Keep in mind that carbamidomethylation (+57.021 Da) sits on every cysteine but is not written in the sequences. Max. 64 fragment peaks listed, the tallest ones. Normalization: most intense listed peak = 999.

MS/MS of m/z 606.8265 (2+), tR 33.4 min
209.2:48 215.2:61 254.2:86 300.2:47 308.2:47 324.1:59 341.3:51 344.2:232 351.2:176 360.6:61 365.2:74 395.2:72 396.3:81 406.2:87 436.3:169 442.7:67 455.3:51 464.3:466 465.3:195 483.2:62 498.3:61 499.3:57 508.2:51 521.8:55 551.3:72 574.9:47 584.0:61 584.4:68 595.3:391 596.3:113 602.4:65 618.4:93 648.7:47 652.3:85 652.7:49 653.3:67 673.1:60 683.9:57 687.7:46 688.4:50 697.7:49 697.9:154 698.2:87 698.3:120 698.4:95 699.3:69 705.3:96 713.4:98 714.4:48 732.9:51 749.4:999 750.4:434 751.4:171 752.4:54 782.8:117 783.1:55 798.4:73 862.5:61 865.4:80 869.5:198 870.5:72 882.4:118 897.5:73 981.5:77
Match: VGPPLPGPPGPPM (99%)
Molecular formula: C57H89N13O14S
Theoretical neutral mass: 1211.6373 Da
Bond coverage: 7 of 12
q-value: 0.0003
Species: Homo sapiens
Measured neutral mass: 1211.638 Da
Cleavage: one end was not made by the enzyme
Residues whose order the peaks leave open: V1-P3, P9-G10, P11-M13
Explained peaks:
209.2 48 ?
215.2 61 ?
254.2 86 b3
300.2 47 ?
308.2 47 ?
324.1 59 ?
341.3 51 ?
344.2 232 y3
351.2 176 b4
360.6 61 ?
365.2 74 ?
395.2 72 ?
396.3 81 ?
406.2 87 ?
436.3 169 a5
442.7 67 ?
455.3 51 ?
464.3 466 b5
465.3 195 b5 M+1
483.2 62 ?
498.3 61 y5
499.3 57 ?
508.2 51 ?
521.8 55 ?
551.3 72 ?
574.9 47 ?
584.0 61 ?
584.4 68 ?
595.3 391 y6
596.3 113 y6 M+1
602.4 65 ?
618.4 93 b7
648.7 47 ?
652.3 85 y7
652.7 49 ?
653.3 67 ?
673.1 60 ?
683.9 57 ?
687.7 46 ?
688.4 50 ?
697.7 49 ?
697.9 154 ?
698.2 87 ?
698.3 120 ?
698.4 95 ?
699.3 69 ?
705.3 96 ?
713.4 98 ?
714.4 48 ?
732.9 51 ?
749.4 999 y8
750.4 434 y8 M+1
751.4 171 ?
752.4 54 ?
782.8 117 ?
783.1 55 ?
798.4 73 ?
862.5 61 y9
865.4 80 ?
869.5 198 b10
870.5 72 b10 M+1
882.4 118 ?
897.5 73 ?
981.5 77 ?

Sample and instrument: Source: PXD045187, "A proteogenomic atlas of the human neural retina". The material is from Homo sapiens. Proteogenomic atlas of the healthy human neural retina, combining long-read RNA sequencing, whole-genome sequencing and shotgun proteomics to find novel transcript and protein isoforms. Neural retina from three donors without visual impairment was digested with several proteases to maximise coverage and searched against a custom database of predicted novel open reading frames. The sample: material: neural retina; clinical group: healthy (no visual impairment). Peptides were generated by digestion with chymotrypsin. Which instrument? timsTOF Pro 2. Expect fragment mass errors of up to 0.5 m/z.